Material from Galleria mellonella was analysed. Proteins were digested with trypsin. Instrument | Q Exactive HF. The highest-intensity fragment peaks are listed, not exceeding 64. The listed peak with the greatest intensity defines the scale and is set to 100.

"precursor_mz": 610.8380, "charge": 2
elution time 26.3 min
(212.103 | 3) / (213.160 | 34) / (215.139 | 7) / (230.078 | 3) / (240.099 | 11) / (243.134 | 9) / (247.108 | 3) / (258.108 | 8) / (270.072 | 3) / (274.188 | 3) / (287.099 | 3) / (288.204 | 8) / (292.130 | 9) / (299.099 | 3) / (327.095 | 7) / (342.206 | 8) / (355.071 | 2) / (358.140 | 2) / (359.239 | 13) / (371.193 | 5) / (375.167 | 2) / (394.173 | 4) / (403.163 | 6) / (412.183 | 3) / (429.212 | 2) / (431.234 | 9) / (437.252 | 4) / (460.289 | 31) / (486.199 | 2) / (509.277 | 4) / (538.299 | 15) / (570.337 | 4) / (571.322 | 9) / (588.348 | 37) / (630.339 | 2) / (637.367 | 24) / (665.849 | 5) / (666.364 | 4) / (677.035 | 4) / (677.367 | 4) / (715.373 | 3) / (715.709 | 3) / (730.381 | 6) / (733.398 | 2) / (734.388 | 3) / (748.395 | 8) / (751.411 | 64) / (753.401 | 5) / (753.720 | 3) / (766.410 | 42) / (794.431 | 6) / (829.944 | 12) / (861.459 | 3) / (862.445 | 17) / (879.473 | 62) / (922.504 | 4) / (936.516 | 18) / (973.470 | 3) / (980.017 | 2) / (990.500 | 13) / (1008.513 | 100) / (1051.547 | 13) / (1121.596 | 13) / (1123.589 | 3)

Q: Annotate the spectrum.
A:
213.160 → b2+
215.139 → internal LE-CO
240.099 → internal EQ-H2O
243.134 → internal LE
258.108 → internal EQ
288.204 → y2+
292.130 → internal QY
342.206 → b3+
359.239 → y3+
371.193 → internal LEQ
431.234 → y7-H2O++
460.289 → y4+
570.337 → y5-H2O+
571.322 → y5-NH3+
588.348 → y5+
733.398 → y6-H2O+
734.388 → y6-NH3+
751.411 → y6+
861.459 → y7-H2O+
879.473 → y7+
990.500 → y8-H2O+
1008.513 → y8+
1121.596 → y9+

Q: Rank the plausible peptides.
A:
  VLEQYQTALR: 0.99